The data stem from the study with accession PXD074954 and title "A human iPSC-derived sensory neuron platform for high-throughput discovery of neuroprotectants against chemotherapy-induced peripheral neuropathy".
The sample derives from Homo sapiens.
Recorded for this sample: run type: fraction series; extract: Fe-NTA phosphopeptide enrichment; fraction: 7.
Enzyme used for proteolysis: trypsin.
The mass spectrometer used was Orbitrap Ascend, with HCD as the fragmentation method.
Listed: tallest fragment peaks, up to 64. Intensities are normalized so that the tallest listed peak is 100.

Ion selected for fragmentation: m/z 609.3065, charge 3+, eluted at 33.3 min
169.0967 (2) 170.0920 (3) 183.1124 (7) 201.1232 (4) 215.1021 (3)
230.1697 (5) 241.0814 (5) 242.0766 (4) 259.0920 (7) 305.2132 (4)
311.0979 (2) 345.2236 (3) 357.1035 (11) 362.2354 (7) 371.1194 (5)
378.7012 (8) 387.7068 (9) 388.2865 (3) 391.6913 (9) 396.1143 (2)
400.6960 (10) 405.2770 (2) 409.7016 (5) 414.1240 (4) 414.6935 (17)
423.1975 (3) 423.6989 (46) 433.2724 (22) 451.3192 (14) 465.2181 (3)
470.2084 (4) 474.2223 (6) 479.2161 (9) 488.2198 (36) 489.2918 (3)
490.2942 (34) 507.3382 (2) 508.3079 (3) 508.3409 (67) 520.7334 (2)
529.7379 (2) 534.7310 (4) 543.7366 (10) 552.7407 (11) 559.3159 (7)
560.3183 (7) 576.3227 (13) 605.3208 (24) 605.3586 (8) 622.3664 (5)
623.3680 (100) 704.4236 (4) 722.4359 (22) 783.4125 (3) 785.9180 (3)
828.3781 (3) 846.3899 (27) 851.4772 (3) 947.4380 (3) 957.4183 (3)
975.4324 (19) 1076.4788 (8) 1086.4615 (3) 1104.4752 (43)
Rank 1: [TMTpro]-GAGDGS[Dehydrated]DEEVDGK[TMTpro] (very likely)
Formula: C63[13C]14H122N16[15N]4O30; Calculated monoisotopic mass: 1824.8987 Da; Precursor error: -0.6 ppm; Explained intensity: 63%; Cleavages seen: 10 of 12; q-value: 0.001; Protein match: Myosin-9 (MYH9, P35579); Position in protein: 1938-1950; Precursor neutral mass: 1824.898 Da; Order taken from the database: G5-D7
Identified fragments:
169.0967 (2)(none) 170.0920 (3)(none) 183.1124 (7)(none) 201.1232 (4)(none) 215.1021 (3)(int. VD)
230.1697 (5)(none) 241.0814 (5)(int. EE-H2O) 242.0766 (4)(int. DGS[Dehydrated]) 259.0920 (7)(int. EE) 305.2132 (4)(tag ion)
311.0979 (2)(none) 345.2236 (3)(none) 357.1035 (11)(int. DGS[Dehydrated]D) 362.2354 (7)(b1) 371.1194 (5)(int. GS[Dehydrated]DE)
378.7012 (8)(none) 387.7068 (9)(none) 388.2865 (3)(none) 391.6913 (9)(none) 396.1143 (2)(none)
400.6960 (10)(none) 405.2770 (2)(a2) 409.7016 (5)(none) 414.1240 (4)(none) 414.6935 (17)(none)
423.1975 (3)(none) 423.6989 (46)(none) 433.2724 (22)(b2) 451.3192 (14)(y1) 465.2181 (3)(y11+++)
470.2084 (4)(none) 474.2223 (6)(none) 479.2161 (9)(none) 488.2198 (36)(none) 489.2918 (3)(none)
490.2942 (34)(b3) 507.3382 (2)(none) 508.3079 (3)(none) 508.3409 (67)(y2) 520.7334 (2)(none)
529.7379 (2)(none) 534.7310 (4)(none) 543.7366 (10)(none) 552.7407 (11)(none) 559.3159 (7)(none)
560.3183 (7)(none) 576.3227 (13)(none) 605.3208 (24)(b4) 605.3586 (8)(y3-H2O) 622.3664 (5)(none)
623.3680 (100)(y3) 704.4236 (4)(y4-H2O) 722.4359 (22)(y4) 783.4125 (3)(none) 785.9180 (3)(none)
828.3781 (3)(b7-H2O) 846.3899 (27)(b7) 851.4772 (3)(y5) 947.4380 (3)(a8) 957.4183 (3)(b8-H2O)
975.4324 (19)(b8) 1076.4788 (8)(a9) 1086.4615 (3)(b9-H2O) 1104.4752 (43)(b9)